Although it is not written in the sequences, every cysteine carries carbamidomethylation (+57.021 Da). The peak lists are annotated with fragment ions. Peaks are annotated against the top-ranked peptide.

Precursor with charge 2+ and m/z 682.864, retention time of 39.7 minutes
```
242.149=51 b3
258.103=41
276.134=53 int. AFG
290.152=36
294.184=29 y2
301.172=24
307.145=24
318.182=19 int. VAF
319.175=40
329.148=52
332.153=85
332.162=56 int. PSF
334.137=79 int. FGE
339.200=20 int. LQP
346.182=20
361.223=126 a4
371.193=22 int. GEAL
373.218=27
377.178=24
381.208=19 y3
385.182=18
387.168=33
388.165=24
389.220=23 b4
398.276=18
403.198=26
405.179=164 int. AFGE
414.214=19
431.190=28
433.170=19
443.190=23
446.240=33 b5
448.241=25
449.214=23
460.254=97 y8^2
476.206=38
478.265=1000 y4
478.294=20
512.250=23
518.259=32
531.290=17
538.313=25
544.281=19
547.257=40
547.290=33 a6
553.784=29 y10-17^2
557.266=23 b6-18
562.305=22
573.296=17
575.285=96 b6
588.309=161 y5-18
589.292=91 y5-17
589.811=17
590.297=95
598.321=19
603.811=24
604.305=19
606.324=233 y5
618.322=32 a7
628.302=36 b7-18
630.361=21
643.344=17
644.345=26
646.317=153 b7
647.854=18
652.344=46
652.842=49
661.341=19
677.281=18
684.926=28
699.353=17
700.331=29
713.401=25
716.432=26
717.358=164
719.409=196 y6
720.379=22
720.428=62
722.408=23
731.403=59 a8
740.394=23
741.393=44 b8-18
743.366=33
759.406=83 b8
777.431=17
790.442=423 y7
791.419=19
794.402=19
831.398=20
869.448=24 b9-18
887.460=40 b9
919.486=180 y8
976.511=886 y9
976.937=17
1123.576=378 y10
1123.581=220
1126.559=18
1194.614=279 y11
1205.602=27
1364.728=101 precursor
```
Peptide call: AVAFGEALQPSFK, high, 99%
Matched intensity: 72%
Backbone bonds with an ion: 10 of 12
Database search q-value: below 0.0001
Protein: Serine hydroxymethyltransferase (glyA, Q9A8J6)
Protein's organism: Caulobacter vibrioides
Precursor neutral mass: 1363.713 Da
Residues whose order the peaks leave open: A1-V2, F12-K13

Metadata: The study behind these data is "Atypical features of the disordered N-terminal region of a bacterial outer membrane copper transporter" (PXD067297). The specimen is from Caulobacter vibrioides NA1000. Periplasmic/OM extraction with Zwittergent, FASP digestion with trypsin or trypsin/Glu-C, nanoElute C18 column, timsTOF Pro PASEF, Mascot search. The protease used was trypsin. Analysis was carried out on timsTOF Pro.